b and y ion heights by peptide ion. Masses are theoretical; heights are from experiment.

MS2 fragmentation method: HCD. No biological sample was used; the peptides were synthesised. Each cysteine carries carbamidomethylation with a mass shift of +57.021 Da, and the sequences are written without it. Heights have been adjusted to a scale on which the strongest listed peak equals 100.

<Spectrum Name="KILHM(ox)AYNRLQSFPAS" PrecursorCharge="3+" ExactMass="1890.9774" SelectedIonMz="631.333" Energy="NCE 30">
<mz>106.050 177.087 242.186 274.140 320.186 355.270 355.705 421.208 492.329 572.308 628.850 692.880 736.396 809.930 858.456 893.975</mz>
<height>17 2 2 44 2 3 2 2 5 4 5 17 51 100 4 16</height>
<ion>"y1" "y2" "b2" "y3" "b5^2" "b3" "b6^2" "y4" "b4" "b9^2" "b10^2" "b11^2" "b12^2" "b13^2" "b14^2" "b15^2"</ion>
</Spectrum>

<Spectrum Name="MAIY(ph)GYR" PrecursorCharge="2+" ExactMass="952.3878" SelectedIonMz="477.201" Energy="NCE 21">
<mz>175.119 203.085 316.169 338.182 376.162 395.204 411.681 559.199 638.233 751.317 822.355</mz>
<height>9 65 15 3 84 19 41 8 63 100 61</height>
<ion>"y1" "b2" "b3" "y2" "y5^2" "y3" "y6^2" "b4" "y4" "y5" "y6"</ion>
</Spectrum>

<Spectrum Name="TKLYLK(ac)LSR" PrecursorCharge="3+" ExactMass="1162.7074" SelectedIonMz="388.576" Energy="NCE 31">
<mz>175.119 188.121 230.150 262.151 273.174 329.716 343.234 375.235 506.297 531.837 545.341 619.381 658.425 789.487 821.488 934.572</mz>
<height>23 2 14 49 6 3 12 100 19 2 52 11 13 2 7 3</height>
<ion>"y1" "y3^2" "b2" "y2" "y4^2" "y5^2" "b3" "y3" "b4" "y8^2" "y4" "b5" "y5" "b6" "y6" "y7"</ion>
</Spectrum>

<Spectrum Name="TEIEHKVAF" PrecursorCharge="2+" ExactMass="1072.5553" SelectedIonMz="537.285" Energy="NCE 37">
<mz>166.086 231.098 237.123 301.176 344.182 365.698 369.693 419.227 422.240 454.745 464.287 473.224 486.761 601.346 610.283 730.388 738.378 837.446 843.472 908.484 972.515</mz>
<height>50 100 23 6 7 4 2 2 9 4 21 2 2 24 9 12 16 9 9 3 2</height>
<ion>"y1" "b2" "y2" "y5^2" "b3" "y6^2" "b6^2" "b7^2" "y7^2" "b8^2" "y4" "b4" "y8^2" "y5" "b5" "y6" "b6" "b7" "y7" "b8" "y8"</ion>
</Spectrum>

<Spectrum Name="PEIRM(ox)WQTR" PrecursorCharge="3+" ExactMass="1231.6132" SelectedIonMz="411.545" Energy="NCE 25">
<mz>175.119 227.103 248.648 276.167 322.165 340.187 404.225 447.224 479.234 503.766 568.287 590.305 737.340</mz>
<height>10 17 3 8 3 1 8 8 3 66 100 5 1</height>
<ion>"y1" "b2" "b4^2" "y2" "b5^2" "b3" "y3" "y6^2" "b7^2" "y7^2" "y8^2" "y4" "y5"</ion>
</Spectrum>

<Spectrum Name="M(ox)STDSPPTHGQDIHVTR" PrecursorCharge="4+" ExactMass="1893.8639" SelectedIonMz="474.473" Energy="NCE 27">
<mz>175.119 235.075 256.651 276.167 313.193 336.122 354.853 375.235 420.886 451.149 453.237 463.246 482.248 512.294 520.590 531.776 538.181 554.273 582.299 583.283 625.378 630.826 635.234 635.754 679.352 722.868 740.405 780.382 925.485</mz>
<height>3 24 27 5 94 2 7 24 17 5 100 16 57 13 26 21 6 24 10 12 3 44 2 7 53 24 2 16 4</height>
<ion>"y1" "b2" "y4^2" "y2" "y5^2" "b3" "y9^3" "y3" "y11^3" "b4" "y12^3" "y8^2" "y13^3" "y4" "y14^3" "y9^2" "b5" "y15^3" "y10^2" "y16^3" "y5" "y11^2" "b6" "b12^2" "y12^2" "y13^2" "y6" "y14^2" "y8"</ion>
</Spectrum>

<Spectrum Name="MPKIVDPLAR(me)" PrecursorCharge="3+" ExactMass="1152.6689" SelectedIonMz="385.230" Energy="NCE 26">
<mz>189.135 229.101 235.658 260.172 342.691 357.195 373.256 463.295 470.309 511.821 585.336 684.404 781.428 797.488 925.583</mz>
<height>10 2 41 37 8 3 26 15 100 37 17 29 2 35 3</height>
<ion>"y1" "b2" "y4^2" "y2" "b6^2" "b3" "y3" "y8^2" "y4" "y9^2" "y5" "y6" "b7" "y7" "y8"</ion>
</Spectrum>

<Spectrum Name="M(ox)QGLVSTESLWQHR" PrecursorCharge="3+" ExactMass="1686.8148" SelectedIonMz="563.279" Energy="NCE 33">
<mz>175.119 276.101 312.178 313.662 333.123 370.204 413.720 440.236 446.207 478.241 528.765 545.275 572.281 621.815 626.316 632.307 678.357 706.868 733.355 739.400 770.897 826.432 862.398 949.430 955.474 1056.522 1143.554 1242.623</mz>
<height>31 30 32 17 20 7 16 49 19 8 15 16 53 29 100 3 7 26 3 27 2 48 2 1 22 13 24 4</height>
<ion>"y1" "b2" "y2" "y4^2" "b3" "y5^2" "y6^2" "y3" "b4" "y7^2" "y8^2" "b5" "y9^2" "y10^2" "y4" "b6" "y11^2" "y12^2" "b7" "y5" "y13^2" "y6" "b8" "b9" "y7" "y8" "y9" "y10"</ion>
</Spectrum>

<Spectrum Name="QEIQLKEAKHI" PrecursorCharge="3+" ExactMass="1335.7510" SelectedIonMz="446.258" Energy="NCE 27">
<mz>132.102 234.650 258.108 269.161 363.219 371.193 419.761 435.240 468.293 483.790 540.332 597.336 603.336 604.854 612.335 725.430 838.515</mz>
<height>26 13 9 57 30 13 57 13 17 83 100 35 39 30 17 17 9</height>
<ion>"y1" "y4^2" "b2" "y2" "y6^2" "b3" "y7^2" "b7^2" "y4" "y8^2" "y9^2" "y5" "b10^2" "y10^2" "b5" "y6" "y7"</ion>
</Spectrum>

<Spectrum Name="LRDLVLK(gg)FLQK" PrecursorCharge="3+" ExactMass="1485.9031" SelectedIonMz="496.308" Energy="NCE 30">
<mz>147.113 249.655 270.192 275.171 299.190 385.219 388.255 389.235 445.777 476.801 498.303 535.324 550.335 597.372 606.877 710.456 777.462 890.546 952.594 1099.662</mz>
<height>26 3 3 17 1 14 18 6 13 7 57 57 3 100 3 51 41 26 7 3</height>
<ion>"y1" "b4^2" "b2" "y2" "b5^2" "b3" "y3" "y5^2" "y6^2" "b7^2" "b4" "y4" "b8^2" "b5" "b9^2" "b6" "y5" "y6" "b7" "b8"</ion>
</Spectrum>

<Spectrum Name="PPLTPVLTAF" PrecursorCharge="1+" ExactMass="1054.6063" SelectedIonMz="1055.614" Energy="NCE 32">
<mz>166.086 195.113 237.123 308.197 409.245 451.255 506.297 605.366 647.376 718.450 748.424 819.497 890.535 958.561</mz>
<height>2 6 4 24 100 5 6 41 35 37 10 17 17 7</height>
<ion>"y1" "b2" "y2" "b3" "b4" "y4" "b5" "b6" "y6" "b7" "y7" "b8" "b9" "y9"</ion>
</Spectrum>

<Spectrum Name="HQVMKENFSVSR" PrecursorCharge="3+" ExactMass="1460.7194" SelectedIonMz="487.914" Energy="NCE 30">
<mz>175.119 262.151 266.125 361.219 365.193 377.189 434.211 448.251 483.754 496.234 549.274 595.320 598.808 624.329 662.838 709.363 753.371 838.405 966.500 1097.541</mz>
<height>79 42 44 32 32 17 6 100 9 34 18 54 28 6 25 52 6 31 19 16</height>
<ion>"y1" "y2" "b2" "y3" "b3" "b6^2" "b7^2" "y4" "y8^2" "b4" "y9^2" "y5" "y10^2" "b5" "y11^2" "y6" "b6" "y7" "y8" "y9"</ion>
</Spectrum>

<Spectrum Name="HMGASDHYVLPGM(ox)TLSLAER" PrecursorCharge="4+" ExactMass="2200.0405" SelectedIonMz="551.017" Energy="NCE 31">
<mz>175.119 269.107 304.162 368.645 375.199 450.177 471.541 488.283 497.255 499.711 545.782 556.253 575.315 599.224 604.779 633.290 688.399 706.808 736.283 757.332 789.446 899.346 998.415 1111.499</mz>
<height>11 8 2 12 16 24 1 19 5 36 1 45 100 9 4 33 16 8 6 2 16 4 12 20</height>
<ion>"y1" "b2" "y2" "b7^2" "y3" "b8^2" "b13^3" "y4" "y9^2" "b9^2" "y10^2" "b10^2" "y5" "b6" "b11^2" "b12^2" "y6" "b13^2" "b7" "b14^2" "y7" "b8" "b9" "b10"</ion>
</Spectrum>